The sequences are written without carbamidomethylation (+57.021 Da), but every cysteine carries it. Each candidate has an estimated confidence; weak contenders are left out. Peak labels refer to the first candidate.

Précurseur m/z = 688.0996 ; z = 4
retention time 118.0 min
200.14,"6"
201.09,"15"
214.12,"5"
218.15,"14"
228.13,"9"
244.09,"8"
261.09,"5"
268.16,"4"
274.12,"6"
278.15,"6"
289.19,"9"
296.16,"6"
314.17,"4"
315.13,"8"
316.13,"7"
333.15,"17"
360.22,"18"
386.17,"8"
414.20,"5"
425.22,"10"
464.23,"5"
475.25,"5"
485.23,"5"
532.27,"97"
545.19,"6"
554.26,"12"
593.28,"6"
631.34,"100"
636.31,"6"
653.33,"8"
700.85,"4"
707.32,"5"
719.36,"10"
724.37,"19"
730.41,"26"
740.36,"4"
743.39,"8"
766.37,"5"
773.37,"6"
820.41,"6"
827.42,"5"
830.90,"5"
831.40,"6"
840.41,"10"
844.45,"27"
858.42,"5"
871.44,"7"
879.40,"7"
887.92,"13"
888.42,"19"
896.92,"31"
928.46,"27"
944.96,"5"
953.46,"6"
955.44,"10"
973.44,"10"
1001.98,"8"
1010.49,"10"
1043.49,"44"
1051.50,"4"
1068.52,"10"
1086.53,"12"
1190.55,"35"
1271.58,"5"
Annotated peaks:
| m/z | ion |
|---|---|
| 218.15 | y2+ +AK |
| 289.19 | y3+ +A |
| 360.22 | y4+ +A |
| 475.25 | y5+ +D |
| 532.27 | y6+ +G |
| 631.34 | y7+ +V |
| 730.41 | y8+ +V |
| 844.45 | y9+ +N |
| 201.09 | b2+ +EA |
| 314.17 | b3+ +L |
| 743.39 | b7+ |
| 858.42 | b8+ +D |
| 973.44 | b9+ +D |
| 1086.53 | b10+ +I |
| 896.92 | b16++ |
| 953.46 | b17++ +L |
| 1010.49 | b18++ +N |
| 200.14 | y2-H2O+ |
| 827.42 | y9-NH3+ |
| 296.16 | b3-H2O+ |
| 840.41 | b8-H2O+ |
| 955.44 | b9-H2O+ |
| 1068.52 | b10-H2O+ |
| 700.85 | b13-H2O++ |
| 766.37 | b14-H2O++ |
| 830.90 | b15-H2O++ |
| 887.92 | b16-H2O++ |
| 888.42 | b16-NH3++ |
| 944.96 | b17-NH3++ |
| 1001.98 | b18-NH3++ |
| 1051.50 | b19-NH3++ |
| 214.12 | internal NV |
| 228.13 | internal NL |
| 244.09 | internal EN |
| 261.09 | internal ME |
| 315.13 | internal GDAA |
| 464.23 | internal KGFM |
| 831.40 | b15-H2O++ M+1 |
Top hit: EALSDKVDDIKGFMENLNVVGDAAAK
Confidence in the match: near certain
Modified residues: none; Formula: C118H193N31O42S; Theoretical neutral mass: 2748.3640 Da; Precursor mass error: +1.9 ppm; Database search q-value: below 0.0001; Organism: Nematostella vectensis; Residues the ladder does not order: E1-A2, S4-V7, K11-N16, A25-K26

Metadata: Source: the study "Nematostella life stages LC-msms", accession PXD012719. Taxon: Nematostella vectensis. Cleavage enzyme: trypsin. How were the spectra acquired? On Q Exactive, using HCD.